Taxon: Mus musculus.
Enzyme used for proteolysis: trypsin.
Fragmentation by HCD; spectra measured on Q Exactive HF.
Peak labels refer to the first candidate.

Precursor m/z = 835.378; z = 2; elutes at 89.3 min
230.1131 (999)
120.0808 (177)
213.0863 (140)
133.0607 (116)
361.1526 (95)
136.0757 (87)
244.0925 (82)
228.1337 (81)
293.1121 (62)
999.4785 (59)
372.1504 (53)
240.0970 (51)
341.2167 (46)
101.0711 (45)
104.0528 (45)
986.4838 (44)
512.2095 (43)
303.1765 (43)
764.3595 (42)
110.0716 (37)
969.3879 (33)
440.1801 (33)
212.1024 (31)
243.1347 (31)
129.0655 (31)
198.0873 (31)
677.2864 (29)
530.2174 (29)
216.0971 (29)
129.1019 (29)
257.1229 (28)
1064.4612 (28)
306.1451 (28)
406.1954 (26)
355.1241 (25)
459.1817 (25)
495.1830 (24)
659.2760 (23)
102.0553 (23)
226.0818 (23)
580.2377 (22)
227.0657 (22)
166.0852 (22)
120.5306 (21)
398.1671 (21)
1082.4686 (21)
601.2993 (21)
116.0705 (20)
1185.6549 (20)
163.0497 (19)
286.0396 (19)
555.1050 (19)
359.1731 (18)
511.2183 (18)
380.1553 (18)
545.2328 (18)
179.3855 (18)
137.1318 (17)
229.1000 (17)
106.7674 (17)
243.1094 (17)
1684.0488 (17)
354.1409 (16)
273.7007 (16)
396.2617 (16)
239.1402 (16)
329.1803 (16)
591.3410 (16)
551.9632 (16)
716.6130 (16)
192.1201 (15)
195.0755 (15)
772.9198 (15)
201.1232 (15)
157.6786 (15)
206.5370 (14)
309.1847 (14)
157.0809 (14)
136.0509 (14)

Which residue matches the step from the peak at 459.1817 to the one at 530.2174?
The gap comes to 71.0357. The residue that fits is alanine (A), residue mass 71.0371.

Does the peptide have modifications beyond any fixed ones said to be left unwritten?
No modifications to list.

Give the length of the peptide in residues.
14 residues in total.

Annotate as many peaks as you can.
y1 +N (133.06), y2 +P (230.11), y3 +M (361.15), b2 +DQ (244.09), b3 +Q (372.15), b4 +S (459.18), b5 +A (530.22), b6 +F (677.29), b8 +YE (969.39), b9 +I (1082.47), y2-18 (212.10), y2-17 (213.09), b2-18 (226.08), b2-17 (227.07), b3-18 (354.14), b3-17 (355.12), b5-18 (512.21), b6-18 (659.28), b9-18 (1064.46), a2 (216.10), LN internal (228.13), MP internal (229.10), EI internal (243.13), QQ internal (257.12), YE internal (293.11), SAF internal (306.15), ILN internal (341.22), LNM internal (359.17), YEI internal (406.20), FYE internal (440.18), AFYE internal (511.22), Q immonium (101.07), E immonium (102.06), M immonium (104.05), F immonium (120.08), Y immonium (136.08)

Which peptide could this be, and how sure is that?
DQQSAFYEILNMPN
Confidence: 0.99

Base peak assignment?
m/z 230.1131 is assigned as y2, that is, the last 2 residues (PN), charge 1+.

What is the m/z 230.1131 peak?
It is y2 at m/z 230.1131: the last 2 residues (PN), charge 1+.

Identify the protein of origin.
Immunoglobulin G-binding protein A (spa, P38507, Staphylococcus aureus), residues 103 to 116.